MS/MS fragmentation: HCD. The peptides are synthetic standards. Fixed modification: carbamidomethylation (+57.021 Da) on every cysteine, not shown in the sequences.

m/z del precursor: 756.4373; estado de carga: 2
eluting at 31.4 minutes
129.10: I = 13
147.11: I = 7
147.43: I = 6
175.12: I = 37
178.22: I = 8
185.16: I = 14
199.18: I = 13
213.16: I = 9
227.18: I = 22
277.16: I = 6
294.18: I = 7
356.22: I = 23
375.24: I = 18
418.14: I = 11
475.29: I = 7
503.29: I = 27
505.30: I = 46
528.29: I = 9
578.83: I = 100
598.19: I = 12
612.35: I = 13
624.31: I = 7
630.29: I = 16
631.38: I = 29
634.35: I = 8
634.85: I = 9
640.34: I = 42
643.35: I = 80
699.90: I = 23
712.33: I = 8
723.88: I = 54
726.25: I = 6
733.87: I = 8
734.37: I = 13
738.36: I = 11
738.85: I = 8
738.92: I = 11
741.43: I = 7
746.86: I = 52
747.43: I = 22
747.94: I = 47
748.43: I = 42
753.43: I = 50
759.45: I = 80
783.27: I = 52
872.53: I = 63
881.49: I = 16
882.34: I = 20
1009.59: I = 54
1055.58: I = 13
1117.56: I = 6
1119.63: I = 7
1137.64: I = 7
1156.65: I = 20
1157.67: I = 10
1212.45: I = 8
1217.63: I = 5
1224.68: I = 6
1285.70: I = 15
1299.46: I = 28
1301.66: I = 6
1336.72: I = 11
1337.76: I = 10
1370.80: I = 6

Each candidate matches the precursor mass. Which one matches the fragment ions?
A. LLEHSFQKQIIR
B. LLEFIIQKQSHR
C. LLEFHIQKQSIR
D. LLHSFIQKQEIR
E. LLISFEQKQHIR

C - LLEFHIQKQSIR. In terms of matched b and y ions, the counts are 10 for A, 12 for B, 21 for C, 8 for D and 7 for E.

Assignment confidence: firm
Labelled peaks:
y9++ 578.83
y10++ 643.35
y6+ 759.45
y7+ 872.53
b8+ 1009.59
b6+ 753.43
b8++ 505.30
b5+ 640.34
y1+ 175.12
y5+ 631.38
b4+ 503.29
b3+ 356.22
y11++ 699.90
prec-H2O++ 747.43
b2+ 227.18
y9+ 1156.65
y3+ 375.24
b7+ 881.49
y10+ 1285.70
a5+ 612.35
a2+ 199.18
b11+ 1337.76
y10-H2O++ isotope 634.85
y10-H2O++ 634.35
y6-H2O+ 741.43
b9+ 1137.64
b9-H2O+ 1119.63
a4+ 475.29
b10+ 1224.68